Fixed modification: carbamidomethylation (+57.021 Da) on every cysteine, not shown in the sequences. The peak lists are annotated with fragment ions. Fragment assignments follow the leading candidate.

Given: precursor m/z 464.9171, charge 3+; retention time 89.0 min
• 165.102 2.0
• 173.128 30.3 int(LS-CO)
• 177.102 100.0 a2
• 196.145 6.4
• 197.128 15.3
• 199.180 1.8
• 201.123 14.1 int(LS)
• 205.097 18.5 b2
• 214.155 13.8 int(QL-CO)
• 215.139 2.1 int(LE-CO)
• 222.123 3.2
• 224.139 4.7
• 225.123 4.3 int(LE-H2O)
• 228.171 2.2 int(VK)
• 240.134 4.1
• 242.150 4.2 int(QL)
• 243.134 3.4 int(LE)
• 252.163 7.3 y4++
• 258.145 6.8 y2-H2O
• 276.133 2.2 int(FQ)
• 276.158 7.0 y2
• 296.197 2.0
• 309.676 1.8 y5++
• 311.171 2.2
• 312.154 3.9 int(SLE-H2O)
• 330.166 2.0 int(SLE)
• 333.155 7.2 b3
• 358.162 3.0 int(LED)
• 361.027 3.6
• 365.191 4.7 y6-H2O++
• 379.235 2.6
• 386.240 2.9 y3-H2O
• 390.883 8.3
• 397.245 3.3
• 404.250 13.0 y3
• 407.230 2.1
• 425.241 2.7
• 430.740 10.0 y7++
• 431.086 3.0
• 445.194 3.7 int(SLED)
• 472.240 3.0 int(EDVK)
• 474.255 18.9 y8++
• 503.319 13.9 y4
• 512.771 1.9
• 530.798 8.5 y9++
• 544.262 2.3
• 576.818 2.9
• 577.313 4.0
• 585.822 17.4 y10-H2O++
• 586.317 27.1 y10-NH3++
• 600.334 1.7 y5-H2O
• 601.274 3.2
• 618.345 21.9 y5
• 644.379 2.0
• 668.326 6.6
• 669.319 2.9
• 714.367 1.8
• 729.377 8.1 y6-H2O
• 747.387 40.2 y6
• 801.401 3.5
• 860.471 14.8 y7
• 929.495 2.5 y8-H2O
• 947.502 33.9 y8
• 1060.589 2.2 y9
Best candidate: GFQLSLEDVKEK
Probability: 0.99
Alternative assignments: none in contention
Calculated monoisotopic mass: 1391.7296 Da | Mass error: -0.1 ppm | Bonds covered: 9 of 11 | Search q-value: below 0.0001 | Source protein: Probable aspartate/prephenate aminotransferase (aspC, O67781)

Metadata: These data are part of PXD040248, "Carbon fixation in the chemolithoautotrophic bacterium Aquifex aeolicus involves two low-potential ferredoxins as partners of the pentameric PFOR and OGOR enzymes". The sample was prepared from Aquifex aeolicus. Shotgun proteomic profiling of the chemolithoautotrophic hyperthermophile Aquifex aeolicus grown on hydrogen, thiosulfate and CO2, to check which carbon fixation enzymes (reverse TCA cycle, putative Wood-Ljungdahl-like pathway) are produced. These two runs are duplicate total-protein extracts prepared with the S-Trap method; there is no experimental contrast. Conditions of this sample: strain: VF5; material: cells; medium: SME mineral medium with H2/CO2 and thiosulfate; time: late exponential phase; extract: soluble fraction. Proteins were subjected to digestion with trypsin. The fragmentation method was HCD, and the measurements were made on Q Exactive.